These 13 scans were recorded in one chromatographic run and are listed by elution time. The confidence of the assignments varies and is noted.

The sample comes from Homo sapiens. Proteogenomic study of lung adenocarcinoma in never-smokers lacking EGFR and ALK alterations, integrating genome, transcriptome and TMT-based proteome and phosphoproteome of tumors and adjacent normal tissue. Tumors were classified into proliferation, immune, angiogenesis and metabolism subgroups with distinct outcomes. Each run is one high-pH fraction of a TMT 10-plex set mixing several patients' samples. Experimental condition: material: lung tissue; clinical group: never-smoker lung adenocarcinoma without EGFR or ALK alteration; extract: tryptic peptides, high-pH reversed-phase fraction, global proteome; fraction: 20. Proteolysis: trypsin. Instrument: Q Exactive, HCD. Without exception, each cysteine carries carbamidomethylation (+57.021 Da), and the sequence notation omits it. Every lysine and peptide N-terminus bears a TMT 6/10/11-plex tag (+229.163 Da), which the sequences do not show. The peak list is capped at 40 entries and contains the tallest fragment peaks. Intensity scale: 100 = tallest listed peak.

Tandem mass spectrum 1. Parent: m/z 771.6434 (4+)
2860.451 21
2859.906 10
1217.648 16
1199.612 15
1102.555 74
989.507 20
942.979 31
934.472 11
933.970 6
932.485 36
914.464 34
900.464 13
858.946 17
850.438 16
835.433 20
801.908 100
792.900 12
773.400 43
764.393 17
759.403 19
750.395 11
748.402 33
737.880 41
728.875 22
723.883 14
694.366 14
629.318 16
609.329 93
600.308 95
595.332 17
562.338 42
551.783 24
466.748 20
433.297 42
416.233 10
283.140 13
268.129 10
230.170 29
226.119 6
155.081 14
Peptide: GESGNKGEP[Oxidation]GSAGPQGPP[Oxidation]GPSGEEGK (medium, 75%)
Peak identities:
- GP internal, 155.081
- PQ internal, 226.119
- intact tag, 230.170
- GPP[Oxidation] internal, 268.129
- GPQ internal, 283.140
- b(2), 416.233
- y(2), 433.297
- y(7)²⁺, 466.748
- y(9)²⁺, 551.783
- y(3), 562.338
- y(10)²⁺, 600.308
- b(8)²⁺, 609.329
- b(10)²⁺, 694.366
- b(11)-H2O²⁺, 728.875
- b(11)²⁺, 737.880
- y(5), 748.402
- b(12)-H2O²⁺, 764.393
- b(12)²⁺, 773.400
- b(13)-H2O²⁺, 792.900
- b(13)²⁺, 801.908
- y(6), 835.433
- b(14)²⁺, 850.438
- b(15)²⁺, 914.464
- y(7), 932.485
- b(16)²⁺, 942.979
- y(8), 989.507
- y(9), 1102.555
- y(10), 1199.612
- b(8), 1217.648

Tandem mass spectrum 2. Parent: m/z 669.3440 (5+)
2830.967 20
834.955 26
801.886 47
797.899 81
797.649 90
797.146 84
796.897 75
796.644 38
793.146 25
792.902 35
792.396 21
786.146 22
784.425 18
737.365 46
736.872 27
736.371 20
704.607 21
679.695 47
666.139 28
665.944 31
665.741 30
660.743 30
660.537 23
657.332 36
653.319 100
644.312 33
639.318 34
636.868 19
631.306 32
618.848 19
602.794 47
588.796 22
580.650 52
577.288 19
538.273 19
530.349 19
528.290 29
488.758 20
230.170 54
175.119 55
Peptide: SLCREEAETPAEATGKPQRDEAGPQR as its M+1 isotope (fairly high, 90%)
Modifications: only the fixed ones
Matched intensity: 50%
Backbone bonds with an ion: 11 of 25
Protein's organism: Homo sapiens
Stretches of unproven order: S1-A7, P10-A11, G15-K16, P17-D20, A22-Q25
Peak identities:
- y(1), 175.119
- intact tag, 230.170
- y(5), 528.290
- b(7)²⁺, 538.273
- y(10)²⁺, 577.288
- y(14)³⁺, 580.650
- b(8)²⁺, 602.794
- y(6)-H2O, 639.318
- b(9)-H2O²⁺, 644.312
- b(9)²⁺, 653.319
- y(6), 657.332
- parent-NH3⁵⁺, 665.741
- parent-NH3⁵⁺ isotope, 665.944
- parent-NH3⁵⁺ 2nd isotope, 666.139
- y(17)³⁺, 679.695
- b(11)²⁺, 737.365
- y(12)²⁺, 784.425
- b(12)²⁺, 801.886
- y(13)²⁺, 834.955

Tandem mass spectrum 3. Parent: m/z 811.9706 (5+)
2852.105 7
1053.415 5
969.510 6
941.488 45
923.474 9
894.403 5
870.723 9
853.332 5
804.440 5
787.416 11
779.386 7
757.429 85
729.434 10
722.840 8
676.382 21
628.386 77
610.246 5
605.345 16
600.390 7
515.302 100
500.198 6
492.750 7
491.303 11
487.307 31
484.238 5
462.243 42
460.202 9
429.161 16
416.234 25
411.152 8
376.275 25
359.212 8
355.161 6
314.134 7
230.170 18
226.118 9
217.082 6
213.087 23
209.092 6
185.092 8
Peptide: EGVIEPDTDAPQEMGDENVEITEEM[Oxidation]MDQANDK as its M+2 isotope (low, 40%) / EGVIEPDTDAPQEMGDENVEITEEMM[Oxidation]DQANDK as its M+2 isotope (very low, 25%) / EGVIEPDTDAPQEM[Oxidation]GDENVEITEEMMDQANDK as its M+2 isotope (very low, 15%)
Protein's organism: Homo sapiens
Peak identities, taking the likeliest candidate:
- PD-CO internal, 185.092
- PD internal, 213.087
- DT internal, 217.082
- PQ internal, 226.118
- intact tag, 230.170
- PDT internal, 314.134
- PQE internal, 355.161
- b(1), 359.212
- y(1), 376.275
- b(2), 416.234
- PDTD internal, 429.161
- a(3), 487.307
- y(2), 491.303
- PDTDA internal, 500.198
- b(3), 515.302
- a(4), 600.390
- y(3), 605.345
- b(4), 628.386
- y(4), 676.382
- a(5), 729.434
- b(5), 757.429
- y(5)-NH3, 787.416
- y(5), 804.440
- b(7), 969.510

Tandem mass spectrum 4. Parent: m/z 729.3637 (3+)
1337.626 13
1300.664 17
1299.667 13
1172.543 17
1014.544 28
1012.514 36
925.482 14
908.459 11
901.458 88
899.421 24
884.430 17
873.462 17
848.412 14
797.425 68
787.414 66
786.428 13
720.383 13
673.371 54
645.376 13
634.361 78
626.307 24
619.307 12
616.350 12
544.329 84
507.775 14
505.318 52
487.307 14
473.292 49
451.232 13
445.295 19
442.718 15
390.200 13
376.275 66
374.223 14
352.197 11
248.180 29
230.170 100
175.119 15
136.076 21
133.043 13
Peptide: GSVAENNLCSQYEEK (high, 99%)
Modifications: only the fixed ones
Precursor mass error: -1.6 ppm
Matched intensity: 79%
Backbone bonds with an ion: 13 of 14
Protein's organism: Homo sapiens
Stretches of unproven order: G1-S2
Peak identities:
- imm. C(cam), 133.043
- imm. Y, 136.076
- intact tag, 230.170
- b(2), 374.223
- y(1), 376.275
- a(3), 445.295
- b(3), 473.292
- y(2)-H2O, 487.307
- y(2), 505.318
- b(4), 544.329
- y(3)-H2O, 616.350
- y(3), 634.361
- a(5), 645.376
- b(5), 673.371
- b(6), 787.414
- y(4), 797.425
- a(7), 873.462
- b(7)-NH3, 884.430
- b(7), 901.458
- y(5)-NH3, 908.459
- y(5), 925.482
- y(6), 1012.514
- b(8), 1014.544
- y(7), 1172.543

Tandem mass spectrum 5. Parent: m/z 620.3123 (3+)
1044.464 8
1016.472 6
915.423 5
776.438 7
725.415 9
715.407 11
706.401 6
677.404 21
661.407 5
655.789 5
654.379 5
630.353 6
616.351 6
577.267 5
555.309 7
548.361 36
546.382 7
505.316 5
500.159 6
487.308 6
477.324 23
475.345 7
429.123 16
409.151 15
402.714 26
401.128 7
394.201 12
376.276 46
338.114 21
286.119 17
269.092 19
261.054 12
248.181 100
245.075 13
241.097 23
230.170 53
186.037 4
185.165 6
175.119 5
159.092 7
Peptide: NSNM[Oxidation]GFWDDAVK as its M+1 isotope (fairly high, 85%)
Modifications: oxidation on M4
Matched intensity: 22%
Backbone bonds with an ion: 5 of 11
Protein's organism: Homo sapiens
Stretches of unproven order: N1-W7
Peak identities:
- imm. W, 159.092
- intact tag, 230.170
- y(1), 376.276
- y(2), 475.345
- y(3), 546.382
- y(4), 661.407
- y(5), 776.438

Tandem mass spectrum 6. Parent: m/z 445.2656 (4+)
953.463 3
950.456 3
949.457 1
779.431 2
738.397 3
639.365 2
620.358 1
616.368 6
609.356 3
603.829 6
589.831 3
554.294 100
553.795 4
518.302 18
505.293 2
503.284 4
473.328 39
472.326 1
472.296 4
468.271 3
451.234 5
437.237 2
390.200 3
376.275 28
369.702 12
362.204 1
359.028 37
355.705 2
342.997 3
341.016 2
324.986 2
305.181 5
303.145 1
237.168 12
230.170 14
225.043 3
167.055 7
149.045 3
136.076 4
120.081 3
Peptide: CLLYRGDVVPK (high, 99%)
Modifications: only the fixed ones
Precursor mass error: +0.4 ppm
Matched intensity: 62%
Backbone bonds with an ion: 9 of 10
Stretches of unproven order: G6-D7
Peak identities:
- imm. Y, 136.076
- intact tag, 230.170
- y(2)²⁺, 237.168
- a(1), 362.204
- y(1), 376.275
- b(1), 390.200
- b(5)²⁺, 468.271
- y(2), 473.328
- b(2), 503.284
- b(7)²⁺, 554.294
- b(8)²⁺, 603.829
- b(3), 616.368
- b(4), 779.431

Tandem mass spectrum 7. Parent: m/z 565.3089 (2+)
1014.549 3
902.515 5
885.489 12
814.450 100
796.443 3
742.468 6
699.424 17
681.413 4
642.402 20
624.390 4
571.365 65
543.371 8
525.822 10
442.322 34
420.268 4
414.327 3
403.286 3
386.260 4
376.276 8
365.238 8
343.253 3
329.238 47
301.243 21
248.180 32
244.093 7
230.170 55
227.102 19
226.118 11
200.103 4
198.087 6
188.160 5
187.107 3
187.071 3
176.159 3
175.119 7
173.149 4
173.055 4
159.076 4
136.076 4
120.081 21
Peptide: VLEAGDAQP as its M+1 isotope (high, 99%)
Modifications: only the fixed ones
Matched intensity: 76%
Backbone bonds with an ion: 7 of 8
Stretches of unproven order: Q8-P9
Peak identities:
- DA-CO internal, 159.076
- GD internal, 173.055
- DA internal, 187.071
- AQ internal, 200.103
- y(2)-H2O, 226.118
- y(2)-NH3, 227.102
- intact tag, 230.170
- AGD internal, 244.093
- a(1), 301.243
- b(1), 329.238
- a(2), 414.327
- b(2), 442.322
- a(3), 543.371
- b(3), 571.365
- b(4)-H2O, 624.390
- b(4), 642.402
- b(5)-H2O, 681.413
- b(5), 699.424
- b(6)-H2O, 796.443
- b(6), 814.450
- b(7), 885.489

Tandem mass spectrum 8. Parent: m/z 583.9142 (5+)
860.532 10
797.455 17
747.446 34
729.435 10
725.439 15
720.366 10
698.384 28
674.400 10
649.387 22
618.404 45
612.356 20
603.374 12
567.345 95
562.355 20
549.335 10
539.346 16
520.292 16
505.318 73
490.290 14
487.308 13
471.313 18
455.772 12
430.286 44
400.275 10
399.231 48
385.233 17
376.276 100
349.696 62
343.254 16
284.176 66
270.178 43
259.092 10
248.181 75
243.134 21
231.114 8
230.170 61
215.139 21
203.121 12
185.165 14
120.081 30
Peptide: ISHMVIEEVNFM[Oxidation]QNHLEIEK as its M+1 isotope (medium, 80%)
Peak identities:
- imm. F, 120.081
- MV-CO internal, 203.121
- IE-CO internal, 215.139
- intact tag, 230.170
- MV internal, 231.114
- IE internal, 243.134
- EE internal, 259.092
- b(3)²⁺, 284.176
- b(1), 343.254
- b(4)²⁺, 349.696
- y(1), 376.276
- b(5)²⁺, 399.231
- b(2), 430.286
- b(6)²⁺, 455.772
- y(2)-H2O, 487.308
- y(6)-H2O²⁺, 490.290
- y(2), 505.318
- b(7)²⁺, 520.292
- a(3), 539.346
- b(3)-H2O, 549.335
- b(3), 567.345
- y(3), 618.404
- b(4), 698.384
- y(4)-H2O, 729.435
- y(4), 747.446
- b(5), 797.455
- y(5), 860.532

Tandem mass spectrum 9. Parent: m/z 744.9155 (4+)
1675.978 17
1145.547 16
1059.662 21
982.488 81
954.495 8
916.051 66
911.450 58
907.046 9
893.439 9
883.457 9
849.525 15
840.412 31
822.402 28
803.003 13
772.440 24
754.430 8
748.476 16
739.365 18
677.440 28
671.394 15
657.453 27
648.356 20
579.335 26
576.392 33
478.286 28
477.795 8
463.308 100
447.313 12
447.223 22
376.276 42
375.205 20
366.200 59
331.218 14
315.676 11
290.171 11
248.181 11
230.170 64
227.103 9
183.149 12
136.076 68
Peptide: TFTCTAAYPESKTPLTATLSK as its M+1 isotope (high, 99%)
Modifications: only the fixed ones
Matched intensity: 78%
Backbone bonds with an ion: 16 of 20
Protein's organism: Homo sapiens
Stretches of unproven order: P9-E10, S11-T13, P14-L15
Peak identities:
- imm. Y, 136.076
- PE internal, 227.103
- intact tag, 230.170
- b(1), 331.218
- y(1), 376.276
- y(2), 463.308
- b(2), 478.286
- y(3), 576.392
- b(3), 579.335
- PESK internal, 671.394
- y(4), 677.440
- b(4), 739.365
- y(5), 748.476
- PESKT internal, 772.440
- y(11)²⁺, 803.003
- b(5)-H2O, 822.402
- b(5), 840.412
- y(6), 849.525
- a(6), 883.457
- b(6)-H2O, 893.439
- y(13)-H2O²⁺, 907.046
- b(6), 911.450
- y(13)²⁺, 916.051
- a(7), 954.495
- b(7), 982.488
- y(8), 1059.662
- b(8), 1145.547

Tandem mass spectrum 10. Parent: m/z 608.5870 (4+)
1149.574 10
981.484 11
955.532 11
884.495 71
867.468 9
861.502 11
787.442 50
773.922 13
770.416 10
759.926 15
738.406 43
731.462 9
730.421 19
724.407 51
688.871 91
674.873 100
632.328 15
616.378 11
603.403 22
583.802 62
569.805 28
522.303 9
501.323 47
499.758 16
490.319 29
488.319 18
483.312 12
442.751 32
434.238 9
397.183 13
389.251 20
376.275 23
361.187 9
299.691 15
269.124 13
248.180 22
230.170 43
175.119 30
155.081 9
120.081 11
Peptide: FCGTFRPAPLVAPGNQVTLR as its M+1 isotope (high, 99%)
Modifications: only the fixed ones
Matched intensity: 61%
Backbone bonds with an ion: 12 of 19
Protein's organism: Homo sapiens
Stretches of unproven order: F1-R6, P7-A8, T18-L19
Peak identities:
- imm. F, 120.081
- PG internal, 155.081
- y(1), 175.119
- intact tag, 230.170
- PGN internal, 269.124
- y(3), 389.251
- PGNQ internal, 397.183
- y(8)-NH3²⁺, 434.238
- y(8)²⁺, 442.751
- y(4), 488.319
- b(6)²⁺, 499.758
- b(8)²⁺, 583.802
- y(5), 616.378
- b(9)²⁺, 632.328
- b(10)²⁺, 688.871
- y(6), 730.421
- b(11)²⁺, 738.406
- y(7)-NH3, 770.416
- b(12)²⁺, 773.922
- y(7), 787.442
- y(8)-NH3, 867.468
- y(8), 884.495
- y(9), 955.532
- b(6)-NH3, 981.484
- b(8)-NH3, 1149.574

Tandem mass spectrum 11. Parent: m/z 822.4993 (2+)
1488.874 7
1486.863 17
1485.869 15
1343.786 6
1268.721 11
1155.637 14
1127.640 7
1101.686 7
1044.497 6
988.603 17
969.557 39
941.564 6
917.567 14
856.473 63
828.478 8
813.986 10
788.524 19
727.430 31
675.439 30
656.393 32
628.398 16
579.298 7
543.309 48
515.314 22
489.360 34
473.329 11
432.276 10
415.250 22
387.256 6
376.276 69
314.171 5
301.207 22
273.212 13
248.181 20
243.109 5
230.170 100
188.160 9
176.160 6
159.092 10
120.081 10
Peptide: ANQLAELWLK (high, 99%)
Modifications: only the fixed ones
Precursor mass error: +1.7 ppm
Matched intensity: 85%
Backbone bonds with an ion: 9 of 9
Protein's organism: Homo sapiens
Stretches of unproven order: none
Peak identities:
- imm. W, 159.092
- intact tag, 230.170
- NQ internal, 243.109
- a(1), 273.212
- b(1), 301.207
- LAE internal, 314.171
- y(1), 376.276
- a(2), 387.256
- b(2), 415.250
- y(2), 489.360
- a(3), 515.314
- b(3), 543.309
- a(4), 628.398
- b(4), 656.393
- y(3), 675.439
- b(5), 727.430
- y(4), 788.524
- parent-NH3²⁺, 813.986
- a(6), 828.478
- b(6), 856.473
- y(5), 917.567
- a(7), 941.564
- b(7), 969.557
- y(6), 988.603
- y(7), 1101.686
- a(8), 1127.640
- b(8), 1155.637
- b(9), 1268.721
- y(9), 1343.786

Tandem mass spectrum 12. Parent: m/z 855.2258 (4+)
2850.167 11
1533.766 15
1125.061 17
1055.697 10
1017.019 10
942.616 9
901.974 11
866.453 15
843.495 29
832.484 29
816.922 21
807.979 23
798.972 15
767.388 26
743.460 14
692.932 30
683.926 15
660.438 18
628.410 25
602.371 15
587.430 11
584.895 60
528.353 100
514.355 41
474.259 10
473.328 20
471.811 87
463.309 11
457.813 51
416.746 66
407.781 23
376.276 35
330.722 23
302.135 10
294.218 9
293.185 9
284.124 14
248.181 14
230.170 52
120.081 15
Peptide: KINQLISETEAVVTNELEDGDRQK as its M+1 isotope (high, 99%)
Modifications: only the fixed ones
Matched intensity: 82%
Backbone bonds with an ion: 16 of 23
Protein's organism: Homo sapiens
Stretches of unproven order: I2-N3, T14-E18, G20-D21, R22-Q23
Peak identities:
- intact tag, 230.170
- TEA-H2O internal, 284.124
- b(1)²⁺, 294.218
- TEA internal, 302.135
- y(3)²⁺, 330.722
- y(1), 376.276
- b(3)²⁺, 407.781
- y(5)²⁺, 416.746
- b(4)²⁺, 471.811
- y(6)²⁺, 474.259
- b(5)²⁺, 528.353
- b(6)²⁺, 584.895
- b(1), 587.430
- b(7)²⁺, 628.410
- y(3), 660.438
- b(8)-H2O²⁺, 683.926
- b(8)²⁺, 692.932
- b(9)²⁺, 743.460
- y(11)²⁺, 767.388
- b(10)-H2O²⁺, 798.972
- b(10)²⁺, 807.979
- y(12)²⁺, 816.922
- y(5), 832.484
- b(11)²⁺, 843.495
- y(13)²⁺, 866.453
- y(14)²⁺, 901.974
- b(4), 942.616
- y(16)²⁺, 1017.019
- b(5), 1055.697
- y(18)²⁺, 1125.061
- y(11), 1533.766

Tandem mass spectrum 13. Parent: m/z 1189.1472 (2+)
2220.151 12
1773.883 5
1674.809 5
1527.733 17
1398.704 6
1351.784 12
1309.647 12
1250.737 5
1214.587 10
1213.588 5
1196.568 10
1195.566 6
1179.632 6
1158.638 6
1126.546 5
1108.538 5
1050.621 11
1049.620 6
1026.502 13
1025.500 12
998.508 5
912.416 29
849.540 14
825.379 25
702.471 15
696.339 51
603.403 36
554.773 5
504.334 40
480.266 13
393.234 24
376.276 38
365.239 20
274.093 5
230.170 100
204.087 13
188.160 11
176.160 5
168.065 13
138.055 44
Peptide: YSTDESITSLAEFVVQK as its M+2 isotope (high, 99%)
Modifications: only the fixed ones
Matched intensity: 74%
Backbone bonds with an ion: 14 of 16
Protein's organism: Homo sapiens
Stretches of unproven order: T3-D4, A11-E12
Peak identities:
- intact tag, 230.170
- a(1), 365.239
- y(1), 376.276
- b(1), 393.234
- b(2), 480.266
- y(2), 504.334
- y(3), 603.403
- b(4), 696.339
- y(4), 702.471
- b(5), 825.379
- y(5), 849.540
- b(6), 912.416
- b(7), 1025.500
- b(7) isotope, 1026.502
- y(7), 1049.620
- y(7) isotope, 1050.621
- b(8)-H2O, 1108.538
- b(8), 1126.546
- parent-NH3²⁺, 1179.632
- b(9)-H2O, 1195.566
- b(9)-H2O isotope, 1196.568
- b(9), 1213.588
- b(9) isotope, 1214.587